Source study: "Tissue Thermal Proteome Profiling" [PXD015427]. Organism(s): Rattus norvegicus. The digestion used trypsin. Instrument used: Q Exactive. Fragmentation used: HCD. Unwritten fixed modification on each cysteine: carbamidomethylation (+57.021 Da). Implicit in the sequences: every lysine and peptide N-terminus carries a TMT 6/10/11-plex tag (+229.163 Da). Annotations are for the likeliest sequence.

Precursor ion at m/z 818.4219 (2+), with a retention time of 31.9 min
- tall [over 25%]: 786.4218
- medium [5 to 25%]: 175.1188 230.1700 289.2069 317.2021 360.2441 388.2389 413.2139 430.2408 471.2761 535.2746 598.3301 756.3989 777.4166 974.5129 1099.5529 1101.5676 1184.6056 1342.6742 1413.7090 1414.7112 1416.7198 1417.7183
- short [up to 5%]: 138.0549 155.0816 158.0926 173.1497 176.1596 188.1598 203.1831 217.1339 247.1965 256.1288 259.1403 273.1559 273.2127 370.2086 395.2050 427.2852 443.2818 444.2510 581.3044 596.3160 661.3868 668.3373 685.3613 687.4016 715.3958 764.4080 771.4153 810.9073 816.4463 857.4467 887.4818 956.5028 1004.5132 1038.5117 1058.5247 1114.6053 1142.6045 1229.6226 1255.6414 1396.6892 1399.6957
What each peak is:
y1 +R 175.1188
y4 +PGT 430.2408
y6 +PA 598.3301
y7 +S 685.3613
y8 +A 756.3989
y9 +T 857.4467
y10 +F 1004.5132
y11 +P 1101.5676
b1 +S 317.2021
b2 +A 388.2389
b3 +M[Oxidation] 535.2746
b8 1038.5117
y1-NH3 158.0926
y2-NH3 259.1403
y4-NH3 413.2139
y6-NH3 581.3044
y7-NH3 668.3373
y12-CH4SO 1184.6056
y13-CH4SO 1255.6414
b3-CH4SO 471.2761
b5-CH4SO 715.3958
b6-CH4SO 816.4463
b7-CH4SO 887.4818
b8-CH4SO 974.5129
b10-CH4SO 1142.6045
b12-H2O 1342.6742
a1 289.2069
a2 360.2441
p-CH4SO 2+ 786.4218
int ASP 256.1288
whole tag 230.1700
Putative IDs: {"SAM[Oxidation]PFTASPAPGTR": "firm"}
Mods: oxidation on M3
Chemical formula: C68[13C]4H115N18[15N]O22S
Calculated mass: 1634.8289 Da
Intensity explained: 74%
Cleavages seen: 10 of 13
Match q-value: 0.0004
Protein: PDZ and LIM domain protein 1 (Pdlim1, P52944)
Organism: Rattus norvegicus
Precursor neutral mass: 1634.829 Da
Stretches of unproven order: P9-A10, P11-T13